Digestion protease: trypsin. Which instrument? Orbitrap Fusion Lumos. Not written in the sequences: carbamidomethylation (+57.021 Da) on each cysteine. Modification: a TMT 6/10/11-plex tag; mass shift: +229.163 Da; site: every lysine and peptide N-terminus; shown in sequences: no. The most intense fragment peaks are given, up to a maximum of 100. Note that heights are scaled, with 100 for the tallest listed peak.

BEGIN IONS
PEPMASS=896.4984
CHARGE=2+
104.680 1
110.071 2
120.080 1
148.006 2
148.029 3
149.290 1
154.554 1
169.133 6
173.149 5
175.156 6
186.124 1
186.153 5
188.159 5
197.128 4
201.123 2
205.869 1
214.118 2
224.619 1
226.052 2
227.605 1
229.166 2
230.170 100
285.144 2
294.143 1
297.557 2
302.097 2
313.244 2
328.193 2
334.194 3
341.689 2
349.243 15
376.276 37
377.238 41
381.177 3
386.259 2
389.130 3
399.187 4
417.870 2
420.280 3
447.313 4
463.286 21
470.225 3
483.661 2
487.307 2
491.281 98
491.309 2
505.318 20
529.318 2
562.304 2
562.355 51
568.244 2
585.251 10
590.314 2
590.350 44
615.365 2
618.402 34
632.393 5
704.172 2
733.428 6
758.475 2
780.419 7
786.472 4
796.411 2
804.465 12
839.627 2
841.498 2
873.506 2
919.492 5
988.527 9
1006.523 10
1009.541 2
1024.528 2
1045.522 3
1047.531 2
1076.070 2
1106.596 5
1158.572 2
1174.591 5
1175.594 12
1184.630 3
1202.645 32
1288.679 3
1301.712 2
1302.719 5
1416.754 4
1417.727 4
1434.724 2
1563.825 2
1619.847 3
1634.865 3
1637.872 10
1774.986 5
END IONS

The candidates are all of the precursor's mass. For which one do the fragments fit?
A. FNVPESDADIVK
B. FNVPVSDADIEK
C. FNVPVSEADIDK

Choice B, FNVPVSDADIEK. Matched b and y ions by option: 6 for A, 16 for B and 11 for C.

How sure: confident, 99%
Assigned peaks: immonium F (120.08); int(VP-CO) (169.13); int(NV-CO) (186.12); int(VP) (197.13); int(NV) (214.12); whole tag (230.17); int(DAD) (302.10); a1 (349.24); y1 (376.28); b1 (377.24); int(SDAD) (389.13); int(PVSD) (399.19); a2 (463.29); int(PVSDA) (470.23); y2-H2O (487.31); b2 (491.28); y2 (505.32); a3 (562.36); int(PVSDAD) (585.25); b3 (590.35); y3 (618.40); y4 (733.43); a5 (758.48); b5 (786.47); y5 (804.47); b6 (873.51); y6 (919.49); b7 (988.53); y7 (1006.52); b9 (1174.59); y9-H2O (1184.63); y9 (1202.65); y10 (1301.71)